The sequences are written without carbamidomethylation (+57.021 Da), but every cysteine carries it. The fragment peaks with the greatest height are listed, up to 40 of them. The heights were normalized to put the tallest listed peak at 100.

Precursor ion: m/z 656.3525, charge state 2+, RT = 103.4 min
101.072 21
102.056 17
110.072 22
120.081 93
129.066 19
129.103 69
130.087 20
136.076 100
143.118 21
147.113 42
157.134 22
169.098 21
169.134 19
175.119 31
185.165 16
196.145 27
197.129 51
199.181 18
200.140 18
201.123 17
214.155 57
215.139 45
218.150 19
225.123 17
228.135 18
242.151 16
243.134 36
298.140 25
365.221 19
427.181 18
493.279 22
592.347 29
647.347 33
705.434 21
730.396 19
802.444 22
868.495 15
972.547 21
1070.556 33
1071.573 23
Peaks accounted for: 147.113 -> y1, 218.150 -> y2, 365.221 -> y3, 493.279 -> y4, 592.347 -> y5, 705.434 -> y6, 868.495 -> y7, 1070.556 -> y9, 242.151 -> b2, 129.103 -> y1-H2O, 130.087 -> y1-NH3, 200.140 -> y2-H2O, 201.123 -> y2-NH3, 225.123 -> b2-NH3, 427.181 -> b4-NH3, 101.072 -> a1, 214.155 -> a2, 647.347 -> p-H2O++, 228.135 -> internal-VQ, 120.081 -> immonium F, 136.076 -> immonium Y
Rank 1: QISDYLVQFAK 99%
Modifications: none
Molecular formula: C61H94N14O18
Monoisotopic mass: 1310.6871 Da
Cleavages seen: 8 of 10

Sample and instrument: The protease used was trypsin.